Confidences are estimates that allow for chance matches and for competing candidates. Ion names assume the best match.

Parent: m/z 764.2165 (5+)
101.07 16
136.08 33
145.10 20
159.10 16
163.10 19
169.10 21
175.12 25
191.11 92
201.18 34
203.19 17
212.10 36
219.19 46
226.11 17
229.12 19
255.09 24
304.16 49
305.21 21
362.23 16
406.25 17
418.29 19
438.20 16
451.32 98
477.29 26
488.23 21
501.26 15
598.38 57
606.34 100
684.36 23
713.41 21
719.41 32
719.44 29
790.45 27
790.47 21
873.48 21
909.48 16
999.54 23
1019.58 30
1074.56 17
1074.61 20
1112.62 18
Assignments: 451.32: y1 +K[+304.2054], 598.38: y2 +F, 713.41: y3 +D, 999.54: y7, 1112.62: y8 +L, 477.29: b2 +[+304.2054]-TA, 606.34: b3 +E, 790.47: b5 +LA, 1019.58: b7 +TQ, 873.48: b6-18, 101.07: immonium Q
Peptide matches:
1) [+304.2054]-TAELATQFFINPATSQPNVSGLILAGSADFK[+304.2054], strong
PTMs: an iTRAQ 8-plex tag on the N-terminus and an iTRAQ 8-plex tag on K31 | Bonds covered: 9 of 30 | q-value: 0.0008 | Precursor neutral mass: 3816.046 Da

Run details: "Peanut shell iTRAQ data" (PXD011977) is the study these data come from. Origin (species): Arachis hypogaea. The sample: run type: fraction series; material: shell; extract: high-pH reversed-phase peptide fraction; itraq channels: mixed treatment conditions. For digestion, trypsin was used. Which instrument? TripleTOF 5600.